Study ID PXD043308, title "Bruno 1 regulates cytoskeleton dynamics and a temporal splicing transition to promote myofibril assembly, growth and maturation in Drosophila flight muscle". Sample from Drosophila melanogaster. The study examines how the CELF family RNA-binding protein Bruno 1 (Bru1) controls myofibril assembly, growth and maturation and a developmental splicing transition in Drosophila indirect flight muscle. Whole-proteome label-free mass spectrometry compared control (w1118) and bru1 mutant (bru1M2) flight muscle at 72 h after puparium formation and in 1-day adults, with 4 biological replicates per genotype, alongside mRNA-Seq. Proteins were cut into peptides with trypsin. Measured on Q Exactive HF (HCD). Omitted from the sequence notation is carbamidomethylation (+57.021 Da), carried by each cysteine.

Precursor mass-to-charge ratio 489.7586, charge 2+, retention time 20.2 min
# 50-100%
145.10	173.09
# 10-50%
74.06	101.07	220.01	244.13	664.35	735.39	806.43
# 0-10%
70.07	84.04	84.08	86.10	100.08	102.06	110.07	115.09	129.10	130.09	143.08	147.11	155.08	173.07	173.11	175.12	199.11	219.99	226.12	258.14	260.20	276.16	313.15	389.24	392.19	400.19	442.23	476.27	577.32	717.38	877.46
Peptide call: TAAASTSLEK, almost certain
Modified residues: none
Precursor error: -0.3 ppm
Share of listed intensity explained: 88%
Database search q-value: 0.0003
Specificity: one end was not made by the enzyme
Order taken from the database: none
Assignments: 74.06 -> a1; 84.04 -> imm E-H2O; 84.08 -> imm K-NH3; 86.10 -> imm L/I; 102.06 -> imm E; 115.09 -> int. AA-CO; 129.10 -> y1-H2O; 130.09 -> y1-NH3; 143.08 -> int. AA; 145.10 -> a2; 147.11 -> y1; 155.08 -> b2-H2O; 173.09 -> b2; 226.12 -> b3-H2O; 244.13 -> b3; 258.14 -> y2-H2O; 276.16 -> y2; 389.24 -> y3; 476.27 -> y4; 577.32 -> y5; 664.35 -> y6; 717.38 -> y7-H2O; 735.39 -> y7; 806.43 -> y8; 877.46 -> y9